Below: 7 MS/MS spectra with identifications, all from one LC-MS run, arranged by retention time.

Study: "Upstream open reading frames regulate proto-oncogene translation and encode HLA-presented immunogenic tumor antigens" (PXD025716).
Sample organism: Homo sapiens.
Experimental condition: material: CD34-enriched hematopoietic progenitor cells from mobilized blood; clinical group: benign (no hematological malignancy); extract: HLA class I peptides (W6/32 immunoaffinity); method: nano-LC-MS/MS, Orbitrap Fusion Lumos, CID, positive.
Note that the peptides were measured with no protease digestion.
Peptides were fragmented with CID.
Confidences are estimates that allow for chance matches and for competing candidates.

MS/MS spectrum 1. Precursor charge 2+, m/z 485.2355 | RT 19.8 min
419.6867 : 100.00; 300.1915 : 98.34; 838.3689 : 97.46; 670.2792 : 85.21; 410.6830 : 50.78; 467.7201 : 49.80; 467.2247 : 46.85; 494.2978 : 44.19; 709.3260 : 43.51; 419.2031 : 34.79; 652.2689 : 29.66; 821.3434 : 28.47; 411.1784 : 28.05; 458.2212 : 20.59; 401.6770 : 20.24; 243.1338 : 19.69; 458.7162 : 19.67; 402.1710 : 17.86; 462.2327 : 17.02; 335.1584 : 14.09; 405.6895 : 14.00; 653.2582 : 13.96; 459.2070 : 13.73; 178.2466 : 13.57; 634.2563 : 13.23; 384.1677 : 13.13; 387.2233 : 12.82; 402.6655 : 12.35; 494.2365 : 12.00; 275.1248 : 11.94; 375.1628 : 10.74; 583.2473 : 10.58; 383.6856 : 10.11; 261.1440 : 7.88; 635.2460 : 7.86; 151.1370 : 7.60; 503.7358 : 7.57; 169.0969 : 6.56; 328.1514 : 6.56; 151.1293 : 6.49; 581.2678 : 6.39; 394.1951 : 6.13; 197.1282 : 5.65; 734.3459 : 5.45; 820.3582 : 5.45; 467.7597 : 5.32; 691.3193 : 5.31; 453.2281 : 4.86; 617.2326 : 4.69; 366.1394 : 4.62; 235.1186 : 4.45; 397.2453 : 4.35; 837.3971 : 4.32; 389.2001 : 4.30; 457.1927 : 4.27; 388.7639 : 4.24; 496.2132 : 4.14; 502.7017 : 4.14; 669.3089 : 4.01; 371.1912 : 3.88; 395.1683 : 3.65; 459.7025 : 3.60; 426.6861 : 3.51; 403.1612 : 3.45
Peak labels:
  300.1915 y3
  387.2233 y4
  395.1683 b3
  496.2132 b4
  583.2473 b5
  670.2792 b6
  384.1677 b7++
  838.3689 b8
  419.6867 b8++
  652.2689 b6-H2O
  653.2582 b6-NH3
  375.1628 b7-H2O++
  820.3582 b8-H2O
  821.3434 b8-NH3
  410.6830 b8-H2O++
  411.1784 b8-NH3++
  169.0969 int PA
Plausible peptides:
#1 QHETSSPAL [confident]
Precursor error: +0.1 ppm
Matched intensity: 50%
Taxon: Homo sapiens
Precursor neutral mass: 968.456 Da
Likely co-fragmented peptide: LHDQSQEL [z=2] - y2 261.1440, y3 389.2001, b4 494.2365, b5 581.2678, b6 709.3260

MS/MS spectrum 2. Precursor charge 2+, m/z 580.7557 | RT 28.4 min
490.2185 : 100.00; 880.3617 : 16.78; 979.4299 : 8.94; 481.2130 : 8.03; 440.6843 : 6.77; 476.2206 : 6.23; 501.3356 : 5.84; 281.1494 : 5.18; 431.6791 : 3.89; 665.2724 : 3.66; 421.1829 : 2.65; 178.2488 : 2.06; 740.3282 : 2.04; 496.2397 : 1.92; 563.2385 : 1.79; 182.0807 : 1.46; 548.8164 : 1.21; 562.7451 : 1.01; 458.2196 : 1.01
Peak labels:
  182.0807 y1
  281.1494 y2
  496.2397 y4
  740.3282 y6
  421.1829 b4
  665.2724 b6
  880.3617 b8
  440.6843 b8++
  979.4299 b9
  490.2185 b9++
  431.6791 b8-H2O++
  481.2130 b9-H2O++
Plausible peptides:
#1 HPDAPM(+15.99)SQVY [probable]
Precursor error: +0.0 ppm
Matched intensity: 89%
Precursor neutral mass: 1159.497 Da

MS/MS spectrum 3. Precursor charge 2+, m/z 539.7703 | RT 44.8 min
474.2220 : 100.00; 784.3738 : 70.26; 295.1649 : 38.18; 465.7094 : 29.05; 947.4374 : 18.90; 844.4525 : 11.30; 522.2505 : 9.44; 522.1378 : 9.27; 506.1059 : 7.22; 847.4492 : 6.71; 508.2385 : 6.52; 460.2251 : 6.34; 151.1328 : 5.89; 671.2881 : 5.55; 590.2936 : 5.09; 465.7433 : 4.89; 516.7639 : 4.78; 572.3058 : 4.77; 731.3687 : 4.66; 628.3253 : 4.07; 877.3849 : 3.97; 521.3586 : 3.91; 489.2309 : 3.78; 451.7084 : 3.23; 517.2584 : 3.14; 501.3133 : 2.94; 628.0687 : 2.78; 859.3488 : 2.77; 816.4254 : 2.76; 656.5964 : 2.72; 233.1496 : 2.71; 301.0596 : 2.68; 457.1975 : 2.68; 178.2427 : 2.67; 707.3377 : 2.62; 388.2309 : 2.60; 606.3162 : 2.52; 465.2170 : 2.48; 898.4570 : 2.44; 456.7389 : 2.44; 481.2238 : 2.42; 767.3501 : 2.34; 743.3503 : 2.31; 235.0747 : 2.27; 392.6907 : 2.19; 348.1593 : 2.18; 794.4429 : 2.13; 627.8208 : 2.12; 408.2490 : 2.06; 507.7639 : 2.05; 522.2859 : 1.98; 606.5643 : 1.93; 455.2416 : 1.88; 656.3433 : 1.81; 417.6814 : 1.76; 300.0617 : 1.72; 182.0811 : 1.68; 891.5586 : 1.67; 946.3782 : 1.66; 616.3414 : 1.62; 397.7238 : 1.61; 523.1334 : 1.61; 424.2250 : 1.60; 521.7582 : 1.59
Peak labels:
  295.1649 y2
  408.2490 y3
  671.2881 b6
  784.3738 b7
  392.6907 b7++
  947.4374 b8
  474.2220 b8++
  767.3501 b7-NH3
  465.2170 b8-H2O++
  465.7094 b8-NH3++
Plausible peptides:
#1 GHYQNALYL [probable]
Precursor error: +1.6 ppm
Matched intensity: 59%
Taxon: Homo sapiens
Precursor neutral mass: 1077.526 Da

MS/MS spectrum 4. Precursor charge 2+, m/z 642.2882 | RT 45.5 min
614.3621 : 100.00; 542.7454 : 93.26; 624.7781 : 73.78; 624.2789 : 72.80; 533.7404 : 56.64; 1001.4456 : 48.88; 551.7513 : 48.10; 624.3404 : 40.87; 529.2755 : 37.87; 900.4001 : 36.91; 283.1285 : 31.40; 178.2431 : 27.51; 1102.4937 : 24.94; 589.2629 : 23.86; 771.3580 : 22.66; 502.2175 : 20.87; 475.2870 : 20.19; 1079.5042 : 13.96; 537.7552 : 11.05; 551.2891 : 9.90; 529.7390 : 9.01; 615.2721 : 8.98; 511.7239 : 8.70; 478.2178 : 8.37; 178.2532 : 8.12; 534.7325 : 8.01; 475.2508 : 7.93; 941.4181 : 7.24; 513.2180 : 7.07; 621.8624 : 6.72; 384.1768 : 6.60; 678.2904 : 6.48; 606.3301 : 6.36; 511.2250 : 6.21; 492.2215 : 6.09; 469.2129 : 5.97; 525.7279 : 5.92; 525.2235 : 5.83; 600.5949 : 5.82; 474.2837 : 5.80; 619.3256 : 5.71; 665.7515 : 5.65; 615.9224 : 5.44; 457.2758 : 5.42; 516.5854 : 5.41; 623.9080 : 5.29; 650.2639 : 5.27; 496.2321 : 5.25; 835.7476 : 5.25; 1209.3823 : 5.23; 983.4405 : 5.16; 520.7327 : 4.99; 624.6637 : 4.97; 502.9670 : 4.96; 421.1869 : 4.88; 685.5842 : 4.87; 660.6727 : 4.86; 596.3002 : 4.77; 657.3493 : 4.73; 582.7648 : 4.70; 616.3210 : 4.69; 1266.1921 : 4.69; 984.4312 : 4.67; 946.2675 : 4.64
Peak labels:
  283.1285 y2
  384.1768 y3
  513.2180 y4
  496.2321 b4
  771.3580 b6
  900.4001 b7
  1001.4456 b8
  1102.4937 b9
  551.7513 b9++
  511.2250 y8-H2O++
  478.2178 b4-H2O
  983.4405 b8-H2O
  492.2215 b8-H2O++
  542.7454 b9-H2O++
Plausible peptides:
#1 FPHNFQETTY [confident]
Precursor error: -0.0 ppm
Matched intensity: 33%
Taxon: Homo sapiens
Precursor neutral mass: 1282.562 Da

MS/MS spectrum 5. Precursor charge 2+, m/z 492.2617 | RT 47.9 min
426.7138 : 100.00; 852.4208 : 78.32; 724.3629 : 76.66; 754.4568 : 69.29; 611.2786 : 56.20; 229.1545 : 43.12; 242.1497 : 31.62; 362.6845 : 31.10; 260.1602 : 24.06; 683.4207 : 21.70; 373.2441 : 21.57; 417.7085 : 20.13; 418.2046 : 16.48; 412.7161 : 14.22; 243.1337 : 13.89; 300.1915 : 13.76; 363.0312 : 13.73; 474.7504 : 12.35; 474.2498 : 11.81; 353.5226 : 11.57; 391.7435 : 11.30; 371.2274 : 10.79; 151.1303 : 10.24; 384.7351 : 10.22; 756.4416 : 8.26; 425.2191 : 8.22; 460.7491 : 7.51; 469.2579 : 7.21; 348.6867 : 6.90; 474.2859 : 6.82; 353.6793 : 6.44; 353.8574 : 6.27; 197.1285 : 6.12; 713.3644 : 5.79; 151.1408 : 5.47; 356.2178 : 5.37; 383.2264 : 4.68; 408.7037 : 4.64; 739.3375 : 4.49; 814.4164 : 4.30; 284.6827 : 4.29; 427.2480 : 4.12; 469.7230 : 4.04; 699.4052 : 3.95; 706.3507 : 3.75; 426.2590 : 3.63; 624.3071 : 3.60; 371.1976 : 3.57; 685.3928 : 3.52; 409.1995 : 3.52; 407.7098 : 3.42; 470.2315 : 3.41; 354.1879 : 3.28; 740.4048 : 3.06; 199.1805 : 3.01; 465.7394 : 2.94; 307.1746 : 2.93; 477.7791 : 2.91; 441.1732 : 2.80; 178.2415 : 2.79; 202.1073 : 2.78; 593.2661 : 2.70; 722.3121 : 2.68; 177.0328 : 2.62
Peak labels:
  260.1602 y2
  373.2441 y3
  441.1732 b4
  611.2786 b6
  724.3629 b7
  362.6845 b7++
  852.4208 b8
  426.7138 b8++
  242.1497 y2-H2O
  243.1337 y2-NH3
  356.2178 y3-NH3
  593.2661 b6-H2O
  706.3507 b7-H2O
  353.6793 b7-H2O++
  417.7085 b8-H2O++
  418.2046 b8-NH3++
Plausible peptides:
#1 SHSEGLLQI [confident]
Precursor error: +0.5 ppm
Matched intensity: 54%
Taxon: Homo sapiens
Precursor neutral mass: 982.509 Da

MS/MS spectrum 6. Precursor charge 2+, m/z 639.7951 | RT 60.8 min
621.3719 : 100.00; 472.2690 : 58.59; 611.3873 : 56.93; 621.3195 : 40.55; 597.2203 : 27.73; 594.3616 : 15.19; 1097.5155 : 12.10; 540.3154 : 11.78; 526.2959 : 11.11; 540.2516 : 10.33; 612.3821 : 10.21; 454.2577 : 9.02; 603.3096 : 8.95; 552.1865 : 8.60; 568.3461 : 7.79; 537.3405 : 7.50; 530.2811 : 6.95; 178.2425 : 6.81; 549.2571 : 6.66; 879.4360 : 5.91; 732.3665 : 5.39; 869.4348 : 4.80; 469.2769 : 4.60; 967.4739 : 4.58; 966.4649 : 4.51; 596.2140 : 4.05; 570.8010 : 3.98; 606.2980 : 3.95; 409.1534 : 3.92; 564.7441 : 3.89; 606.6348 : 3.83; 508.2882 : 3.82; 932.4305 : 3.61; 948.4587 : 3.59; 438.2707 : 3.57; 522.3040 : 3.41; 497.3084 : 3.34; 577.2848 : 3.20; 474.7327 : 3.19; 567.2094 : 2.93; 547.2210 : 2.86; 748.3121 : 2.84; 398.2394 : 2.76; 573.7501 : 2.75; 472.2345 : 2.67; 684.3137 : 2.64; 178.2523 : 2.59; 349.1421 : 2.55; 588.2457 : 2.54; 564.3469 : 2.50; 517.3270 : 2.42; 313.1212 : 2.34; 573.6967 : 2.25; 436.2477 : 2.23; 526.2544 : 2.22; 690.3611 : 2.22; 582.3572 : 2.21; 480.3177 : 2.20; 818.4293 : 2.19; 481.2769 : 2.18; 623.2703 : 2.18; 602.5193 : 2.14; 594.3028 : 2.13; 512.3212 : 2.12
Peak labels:
  313.1212 y2
  547.2210 y4
  732.3665 b7
  879.4360 b8
  966.4649 b9
  1097.5155 b10
  549.2571 b10++
  472.2345 b5-H2O
  948.4587 b9-H2O
  474.7327 b9-H2O++
  540.2516 b10-H2O++
  967.4739 b9 isotope
Plausible peptides:
#1 HPPTGLEFSMY [probable]
Precursor error: +0.5 ppm
Matched intensity: 11%
Taxon: Homo sapiens
Precursor neutral mass: 1277.576 Da

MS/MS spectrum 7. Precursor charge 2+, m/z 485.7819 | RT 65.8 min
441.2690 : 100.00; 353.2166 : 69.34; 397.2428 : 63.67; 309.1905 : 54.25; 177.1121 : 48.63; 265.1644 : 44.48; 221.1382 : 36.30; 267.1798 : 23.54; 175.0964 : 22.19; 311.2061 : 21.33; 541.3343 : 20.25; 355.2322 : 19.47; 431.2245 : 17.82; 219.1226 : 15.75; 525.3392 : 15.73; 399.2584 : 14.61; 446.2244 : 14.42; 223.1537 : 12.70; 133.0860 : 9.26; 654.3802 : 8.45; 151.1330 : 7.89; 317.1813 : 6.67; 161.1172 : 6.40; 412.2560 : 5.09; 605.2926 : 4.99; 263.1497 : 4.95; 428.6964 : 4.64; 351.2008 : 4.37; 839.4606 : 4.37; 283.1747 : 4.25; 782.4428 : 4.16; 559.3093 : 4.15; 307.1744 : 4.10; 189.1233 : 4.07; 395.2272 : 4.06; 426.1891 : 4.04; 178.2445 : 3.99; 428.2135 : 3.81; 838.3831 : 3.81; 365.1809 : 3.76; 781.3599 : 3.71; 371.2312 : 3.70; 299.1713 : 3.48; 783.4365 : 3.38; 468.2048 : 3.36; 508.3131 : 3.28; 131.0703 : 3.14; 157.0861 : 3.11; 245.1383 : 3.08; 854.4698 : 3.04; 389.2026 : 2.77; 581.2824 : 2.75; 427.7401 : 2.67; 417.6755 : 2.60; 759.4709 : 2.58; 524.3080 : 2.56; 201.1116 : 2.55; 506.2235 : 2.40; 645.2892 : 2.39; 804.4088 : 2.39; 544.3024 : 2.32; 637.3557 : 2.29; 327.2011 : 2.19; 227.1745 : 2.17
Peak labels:
  189.1233 y2
  317.1813 y3
  446.2244 y4
  559.3093 y5
  227.1745 b2
  412.2560 b4
  525.3392 b5
  654.3802 b6
  782.4428 b7
  839.4606 b8
  299.1713 y3-H2O
  428.2135 y4-H2O
  395.2272 b4-NH3
  508.3131 b5-NH3
  637.3557 b6-NH3
Plausible peptides:
#1 ILANLEQGL [probable]
Precursor error: -0.3 ppm
Matched intensity: 11%
Taxon: Homo sapiens
Precursor neutral mass: 969.549 Da